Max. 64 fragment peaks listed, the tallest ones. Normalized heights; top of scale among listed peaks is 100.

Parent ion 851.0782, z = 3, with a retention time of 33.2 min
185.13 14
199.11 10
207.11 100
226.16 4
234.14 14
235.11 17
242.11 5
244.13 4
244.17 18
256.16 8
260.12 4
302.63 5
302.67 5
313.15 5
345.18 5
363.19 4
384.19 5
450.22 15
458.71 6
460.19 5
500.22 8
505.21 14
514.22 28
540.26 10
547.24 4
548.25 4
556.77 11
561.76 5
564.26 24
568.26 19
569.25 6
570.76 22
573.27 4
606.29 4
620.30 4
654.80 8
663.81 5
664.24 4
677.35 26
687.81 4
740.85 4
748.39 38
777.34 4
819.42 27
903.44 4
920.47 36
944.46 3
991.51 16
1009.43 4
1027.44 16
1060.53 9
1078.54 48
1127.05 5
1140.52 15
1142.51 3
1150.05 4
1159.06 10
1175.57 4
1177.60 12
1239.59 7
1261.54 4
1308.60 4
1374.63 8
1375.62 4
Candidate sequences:
1) SFPTTMHPM[Oxidation]SQLVSATAALNSESK - 50%
2) SFPTTM[Oxidation]HPMSQLVSATAALNSESK - 50%
Taxon: Echinococcus multilocularis
Precursor neutral mass: 2550.213 Da
Fragment ions for the first candidate: 207.11 a2; 1078.54 y11; 748.39 y7; 920.47 y9; 819.42 y8; 677.35 y6; 564.26 y5; 568.26 PTTMH internal; 235.11 b2; 991.51 y10; 450.22 y4; 185.13 AL internal; 234.14 y2; 1177.60 y12; 1159.06 y22^2; 199.11 PT internal; 1060.53 y11-18; 256.16 AAL internal; 1374.63 b12; 242.11 SAT-18 internal; 460.19 PM[Oxidation]SQ internal; 345.18 y3-18; 547.24 y5-17; 244.13 ATA internal; 573.27 PM[Oxidation]SQL internal; 260.12 SAT internal; 903.44 y9-17; 1150.05 y22-18^2; 363.19 y3; 1261.54 b11; 687.81 b12^2

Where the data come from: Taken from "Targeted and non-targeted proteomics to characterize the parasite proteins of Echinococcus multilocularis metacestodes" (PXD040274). Species sampled: Echinococcus multilocularis. Experimental condition: material: metacestode vesicle tissue; method: nanoLC C18, Q Exactive, data-dependent label-free. Digestion of the proteins employed trypsin. Ion dissociation was performed by HCD.